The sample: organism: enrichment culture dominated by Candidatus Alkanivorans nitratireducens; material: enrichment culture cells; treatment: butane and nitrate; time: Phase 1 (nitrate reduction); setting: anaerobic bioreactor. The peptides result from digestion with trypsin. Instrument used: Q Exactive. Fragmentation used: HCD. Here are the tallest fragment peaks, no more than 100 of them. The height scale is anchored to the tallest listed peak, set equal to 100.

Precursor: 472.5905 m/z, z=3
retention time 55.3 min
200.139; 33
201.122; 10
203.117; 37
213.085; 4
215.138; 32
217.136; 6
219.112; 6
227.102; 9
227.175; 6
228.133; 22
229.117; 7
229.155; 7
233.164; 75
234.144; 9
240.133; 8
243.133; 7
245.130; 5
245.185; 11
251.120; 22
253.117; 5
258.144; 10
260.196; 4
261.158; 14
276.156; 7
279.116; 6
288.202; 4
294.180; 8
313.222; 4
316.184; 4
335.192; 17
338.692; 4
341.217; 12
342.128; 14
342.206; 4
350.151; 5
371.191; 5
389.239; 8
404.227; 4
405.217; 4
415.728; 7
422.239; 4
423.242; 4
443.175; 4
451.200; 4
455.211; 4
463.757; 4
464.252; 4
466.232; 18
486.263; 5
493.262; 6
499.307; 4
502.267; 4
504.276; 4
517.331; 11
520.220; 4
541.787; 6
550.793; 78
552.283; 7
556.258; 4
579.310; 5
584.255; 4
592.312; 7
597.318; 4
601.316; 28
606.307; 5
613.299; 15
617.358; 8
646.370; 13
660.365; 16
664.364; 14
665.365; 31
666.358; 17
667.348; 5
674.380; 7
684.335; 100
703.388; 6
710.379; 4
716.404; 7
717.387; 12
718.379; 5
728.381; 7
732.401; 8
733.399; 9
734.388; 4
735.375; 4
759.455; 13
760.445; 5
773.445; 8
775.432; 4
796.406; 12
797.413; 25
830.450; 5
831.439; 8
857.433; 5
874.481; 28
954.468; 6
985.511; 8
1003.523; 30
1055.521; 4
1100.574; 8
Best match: TLTPEDLEKIEK
Confidence in the match: very high
Molecular formula: C62H106N14O23 | Error: -4.1 ppm | Share of listed intensity explained: 28% | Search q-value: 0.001
Peak labels: [(550.793, "y9++"), (215.138, "b2"), (1003.523, "y8"), (874.481, "y7"), (601.316, "y10++"), (342.128, "int. PED"), (759.455, "y6"), (646.370, "y5"), (517.331, "y4"), (258.144, "y2-H2O"), (389.239, "y3"), (985.511, "y8-H2O"), (1100.574, "y9"), (592.312, "y10-H2O++"), (276.156, "y2"), (541.787, "y9-H2O++"), (493.262, "y8-H2O++"), (443.175, "int. TPED"), (584.255, "int. PEDLE"), (502.267, "y8++"), (455.211, "int. PEDL"), (316.184, "b3")]